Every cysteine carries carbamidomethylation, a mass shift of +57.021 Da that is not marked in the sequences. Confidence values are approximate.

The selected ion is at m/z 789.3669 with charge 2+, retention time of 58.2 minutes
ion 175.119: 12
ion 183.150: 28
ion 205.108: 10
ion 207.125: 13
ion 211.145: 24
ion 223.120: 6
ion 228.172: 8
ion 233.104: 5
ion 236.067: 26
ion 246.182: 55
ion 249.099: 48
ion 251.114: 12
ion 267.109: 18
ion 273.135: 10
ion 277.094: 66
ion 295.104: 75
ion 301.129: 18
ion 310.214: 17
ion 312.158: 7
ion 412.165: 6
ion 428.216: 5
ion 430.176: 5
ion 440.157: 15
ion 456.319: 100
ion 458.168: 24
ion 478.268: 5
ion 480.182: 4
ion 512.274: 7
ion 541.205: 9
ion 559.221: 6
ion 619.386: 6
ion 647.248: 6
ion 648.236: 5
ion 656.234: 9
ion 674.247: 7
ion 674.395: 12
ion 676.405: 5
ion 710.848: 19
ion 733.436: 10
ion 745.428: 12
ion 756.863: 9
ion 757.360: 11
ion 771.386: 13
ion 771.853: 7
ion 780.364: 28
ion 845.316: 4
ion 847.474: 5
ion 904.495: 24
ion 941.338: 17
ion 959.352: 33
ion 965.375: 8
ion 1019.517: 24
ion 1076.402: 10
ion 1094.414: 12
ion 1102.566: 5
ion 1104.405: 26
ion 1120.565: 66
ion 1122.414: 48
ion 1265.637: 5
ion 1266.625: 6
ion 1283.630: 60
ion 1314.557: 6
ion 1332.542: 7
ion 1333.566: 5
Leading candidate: (+42.01)-DHYTDGNGGYPIVK, probable
Mods: acetylation on the N-terminus
Elemental formula: C70H100N18O24
Precursor error: +2.2 ppm
Share of listed intensity explained: 76%
Measured neutral mass: 1576.719 Da
What each peak is:
- 183.150: internal PI-CO
- 211.145: internal PI
- 228.172: y2-H2O
- 246.182: y2
- 267.109: a2
- 273.135: internal HY-CO
- 277.094: b2-H2O
- 295.104: b2
- 301.129: internal HY
- 310.214: internal PIV
- 430.176: a3
- 440.157: b3-H2O
- 456.319: y4
- 458.168: b3
- 480.182: b9++
- 541.205: b4-H2O
- 559.221: b4
- 619.386: y5
- 656.234: b5-H2O
- 674.247: b5
- 676.405: y6
- 710.848: y13++
- 780.364: p-H2O++
- 845.316: b7
- 847.474: y8
- 904.495: y9
- 941.338: b9-H2O
- 959.352: b9
- 1019.517: y10
- 1094.414: a10
- 1102.566: y11-H2O
- 1104.405: b10-H2O
- 1120.565: y11
- 1122.414: b10
- 1283.630: y12
- 1332.542: b12

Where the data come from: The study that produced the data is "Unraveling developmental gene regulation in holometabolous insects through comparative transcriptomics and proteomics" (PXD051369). The sample material stems from Bombyx mori. Experimental condition: material: whole animal; time: pupa, day 3 post-pupation; stage: pupa. Protein cleavage by trypsin. Peptides were fragmented with HCD and the spectra were recorded on Orbitrap Exploris 480.